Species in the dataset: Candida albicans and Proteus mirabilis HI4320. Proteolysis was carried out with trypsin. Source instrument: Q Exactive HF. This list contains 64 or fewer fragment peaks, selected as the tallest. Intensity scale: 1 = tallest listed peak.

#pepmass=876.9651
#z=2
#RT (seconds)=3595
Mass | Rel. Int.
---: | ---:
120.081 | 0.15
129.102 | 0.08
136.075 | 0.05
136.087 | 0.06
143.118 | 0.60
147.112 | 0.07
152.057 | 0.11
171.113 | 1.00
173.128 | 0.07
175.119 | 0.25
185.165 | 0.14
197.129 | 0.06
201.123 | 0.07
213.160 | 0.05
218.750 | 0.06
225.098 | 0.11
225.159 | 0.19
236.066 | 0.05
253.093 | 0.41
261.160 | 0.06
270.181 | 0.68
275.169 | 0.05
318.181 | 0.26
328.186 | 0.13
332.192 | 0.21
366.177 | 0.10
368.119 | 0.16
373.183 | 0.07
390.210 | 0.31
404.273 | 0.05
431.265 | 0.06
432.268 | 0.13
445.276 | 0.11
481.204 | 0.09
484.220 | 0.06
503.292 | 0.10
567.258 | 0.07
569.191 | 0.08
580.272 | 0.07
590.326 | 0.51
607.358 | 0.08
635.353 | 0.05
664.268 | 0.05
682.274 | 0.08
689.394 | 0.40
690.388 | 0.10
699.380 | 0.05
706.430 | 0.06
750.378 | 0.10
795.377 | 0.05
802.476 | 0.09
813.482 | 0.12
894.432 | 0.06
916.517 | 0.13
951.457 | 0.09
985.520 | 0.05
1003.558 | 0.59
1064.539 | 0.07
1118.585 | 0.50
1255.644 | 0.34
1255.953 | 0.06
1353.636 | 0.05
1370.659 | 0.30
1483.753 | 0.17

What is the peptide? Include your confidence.
AVVIDHDSNIVSISQR, probability 0.99

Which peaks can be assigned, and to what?
143.118 -> a2, 171.113 -> b2, 173.128 -> internal SI-CO, 175.119 -> y1, 185.165 -> internal VI-CO, 201.123 -> internal SI, 213.160 -> internal VI, 225.098 -> internal DH-CO, 253.093 -> internal DH, 270.181 -> b3, 328.186 -> internal VID, 366.177 -> internal IDH, 368.119 -> internal DHD, 373.183 -> y3-NH3, 390.210 -> y3, 481.204 -> internal IDHD, 503.292 -> y4, 590.326 -> y5, 607.358 -> a6, 635.353 -> b6, 689.394 -> y6, 750.378 -> b7, 802.476 -> y7, 916.517 -> y8, 951.457 -> b9, 1003.558 -> y9, 1064.539 -> b10, 1118.585 -> y10, 1255.644 -> y11, 1353.636 -> y12-NH3, 1370.659 -> y12, 1483.753 -> y13

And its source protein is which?
Glycerol kinase (glpK, B4F166, Proteus mirabilis), residues 27 to 42.

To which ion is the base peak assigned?
The signal at m/z 171.113 is annotated b2: the first 2 residues (AV), charge 1+.